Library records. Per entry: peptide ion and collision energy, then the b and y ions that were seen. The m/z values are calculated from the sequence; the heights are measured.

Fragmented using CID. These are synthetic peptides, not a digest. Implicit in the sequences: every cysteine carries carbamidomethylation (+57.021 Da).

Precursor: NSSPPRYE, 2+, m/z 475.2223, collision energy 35
202.082 54 b2
289.114 16 b3
331.169 23 y5++
374.685 6 y6++
401.696 7 b7++
418.201 6 y7++
467.225 89 y3
564.278 3 y4
639.321 1 b6
661.330 100 y5
748.362 47 y6
802.384 1 b7

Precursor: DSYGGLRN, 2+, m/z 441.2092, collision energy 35
133.061 7 y1
203.066 21 b2
289.162 20 y2
340.180 76 y6++
366.130 13 b3
375.182 4 b7++
383.696 14 y7++
402.246 12 y3
423.151 45 b4
459.267 37 y4
480.173 6 b5
516.289 100 y5
593.257 10 b6
679.352 52 y6
749.358 35 b7

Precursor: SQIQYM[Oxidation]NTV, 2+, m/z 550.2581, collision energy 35
216.098 40 b2
219.134 11 y2
329.182 31 b3
333.177 17 y3
457.241 83 b4
480.212 69 y4
620.304 63 b5
643.276 100 y5
767.339 49 b6
771.334 43 y6
881.382 14 b7
884.418 11 y7
982.430 17 b8

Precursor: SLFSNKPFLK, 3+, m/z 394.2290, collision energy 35
201.123 10 b2
417.248 7 y7++
490.782 100 y8++

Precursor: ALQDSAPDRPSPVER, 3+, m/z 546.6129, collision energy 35
185.128 9 b2
313.187 5 b3
342.687 1 y6++
420.738 1 y7++
428.214 4 b4
478.251 2 y8++
515.246 6 b5
526.778 46 y9++
562.296 19 y10++
569.778 1 b11++
586.283 7 b6
587.315 2 y5
605.812 20 y11++
663.326 48 y12++
684.367 2 y6
727.355 100 y13++

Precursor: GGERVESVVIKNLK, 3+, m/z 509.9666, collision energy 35
147.113 1 y1
200.601 1 b4++
244.093 7 b3
251.671 1 y4++
260.197 4 y2
308.213 13 y5++
357.747 34 y6++
358.172 17 b7++
374.240 16 y3
400.194 5 b4
407.281 6 y7++
407.706 13 b8++
450.797 23 y8++
457.241 9 b9++
499.262 11 b5
502.335 34 y4
515.319 20 y9++
564.853 2 y10++
577.830 6 b11++
615.419 100 y5
628.305 26 b6
634.852 9 b12++
642.904 2 y11++
691.394 16 b13++
707.425 4 y12++
714.487 62 y6
715.337 53 b7
735.936 3 y13++
813.556 5 y7
814.405 65 b8
900.588 3 y8
913.474 25 b9
1026.558 11 b10

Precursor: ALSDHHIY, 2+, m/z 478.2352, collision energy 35
182.081 18 y1
185.128 22 b2
272.160 5 b3
285.145 2 y4++
295.165 22 y2
331.156 11 b6++
342.659 3 y5++
386.175 64 y6++
387.187 25 b4
387.698 82 b7++
432.224 8 y3
442.717 36 y7++
524.246 4 b5
569.283 23 y4
661.305 79 b6
684.310 11 y5
771.342 100 y6
774.389 30 b7

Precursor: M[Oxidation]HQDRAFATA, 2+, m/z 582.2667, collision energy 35
191.103 4 y2
262.140 3 y3
285.102 9 b2
342.648 1 b5++
378.166 13 b6++
409.208 2 y4
413.160 4 b3
451.701 35 b7++
480.245 2 y5
487.219 100 b8++
508.749 14 y9++
528.187 13 b4
537.743 76 b9++
636.346 6 y6
684.288 4 b5
751.373 30 y7
755.325 12 b6
879.432 21 y8
902.394 15 b7
973.431 22 b8
1016.491 12 y9